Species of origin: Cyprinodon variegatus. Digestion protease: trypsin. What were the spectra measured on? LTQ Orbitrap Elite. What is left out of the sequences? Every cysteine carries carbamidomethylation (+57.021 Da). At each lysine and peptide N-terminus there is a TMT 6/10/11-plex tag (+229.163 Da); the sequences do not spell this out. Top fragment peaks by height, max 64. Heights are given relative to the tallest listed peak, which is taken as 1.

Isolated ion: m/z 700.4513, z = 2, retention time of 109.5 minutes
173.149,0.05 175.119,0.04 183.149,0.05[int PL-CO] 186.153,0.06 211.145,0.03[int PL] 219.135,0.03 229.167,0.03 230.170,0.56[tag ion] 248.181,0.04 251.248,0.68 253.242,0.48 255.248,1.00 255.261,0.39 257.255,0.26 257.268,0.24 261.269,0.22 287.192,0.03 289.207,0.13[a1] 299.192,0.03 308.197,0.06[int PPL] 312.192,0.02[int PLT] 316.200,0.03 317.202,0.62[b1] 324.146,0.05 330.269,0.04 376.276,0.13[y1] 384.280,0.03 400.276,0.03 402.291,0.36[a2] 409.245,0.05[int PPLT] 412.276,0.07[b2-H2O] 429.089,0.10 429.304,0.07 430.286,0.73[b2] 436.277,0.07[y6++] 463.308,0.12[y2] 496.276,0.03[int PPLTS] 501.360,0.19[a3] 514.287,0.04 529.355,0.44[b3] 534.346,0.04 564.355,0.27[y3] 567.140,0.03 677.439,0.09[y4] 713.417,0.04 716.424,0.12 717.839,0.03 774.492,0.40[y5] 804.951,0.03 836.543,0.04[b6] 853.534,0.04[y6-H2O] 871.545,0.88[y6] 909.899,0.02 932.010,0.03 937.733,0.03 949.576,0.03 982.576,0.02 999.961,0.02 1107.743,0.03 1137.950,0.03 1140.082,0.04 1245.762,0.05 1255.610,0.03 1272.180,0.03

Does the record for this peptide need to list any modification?
No modification to report.

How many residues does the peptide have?
The peptide has 9 residues.

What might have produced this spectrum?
{"SIVPPLTSK": "99%"}

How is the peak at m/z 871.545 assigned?
mz=871.545; ion=y6; description=the last 6 residues (PPLTSK), charge 1+